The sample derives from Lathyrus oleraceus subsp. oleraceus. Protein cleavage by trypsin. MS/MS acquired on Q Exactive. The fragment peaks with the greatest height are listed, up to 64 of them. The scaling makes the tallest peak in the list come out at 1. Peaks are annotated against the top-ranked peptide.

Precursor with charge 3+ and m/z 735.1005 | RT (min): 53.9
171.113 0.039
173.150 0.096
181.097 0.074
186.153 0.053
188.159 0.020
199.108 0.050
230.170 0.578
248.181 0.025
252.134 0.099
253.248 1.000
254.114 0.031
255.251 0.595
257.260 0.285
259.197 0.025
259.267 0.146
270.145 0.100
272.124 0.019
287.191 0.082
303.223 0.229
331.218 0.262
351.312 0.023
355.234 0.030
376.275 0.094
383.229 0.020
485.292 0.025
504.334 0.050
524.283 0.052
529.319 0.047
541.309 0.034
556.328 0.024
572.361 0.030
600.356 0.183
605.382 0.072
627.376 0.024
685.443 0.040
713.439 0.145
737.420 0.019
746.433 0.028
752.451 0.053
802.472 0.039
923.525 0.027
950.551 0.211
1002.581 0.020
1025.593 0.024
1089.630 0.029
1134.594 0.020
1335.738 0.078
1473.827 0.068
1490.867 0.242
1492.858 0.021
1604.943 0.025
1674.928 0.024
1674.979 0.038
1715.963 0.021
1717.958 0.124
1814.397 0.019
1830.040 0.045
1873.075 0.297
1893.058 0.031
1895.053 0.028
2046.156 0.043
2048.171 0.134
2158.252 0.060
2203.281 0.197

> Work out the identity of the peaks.
376.275,y1 +K[+229.1629]
504.334,y2 +Q
605.382,y3 +T
752.451,y4 +F
950.551,y6 +PT
802.472,y12++
1674.979,y13 +A
1873.075,y15 +PT
331.218,b1 +[+229.1629]-T
529.319,b3 +PT
600.356,b4 +A
713.439,b5 +L
627.376,b10++
1089.630,y7-NH3
1473.827,y11-NH3
737.420,y11-NH3++
303.223,a1
572.361,a4
685.443,a5
2203.281,precursor
252.134,PTA-H2O internal
254.114,PSS-H2O internal
270.145,PTA internal
272.124,PSS internal
383.229,PTAL internal
541.309,PSSLR internal
230.170,cleaved tag

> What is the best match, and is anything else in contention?
[+229.1629]-TPTALPSSLRPTFTQK[+229.1629] - 99%

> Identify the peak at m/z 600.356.
The peak at m/z 600.356 is assigned to b4, which represents the first 4 residues (TPTA), charge 1+.

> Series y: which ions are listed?
y1, y2, y3, y4, y6, y12, y13 and y15.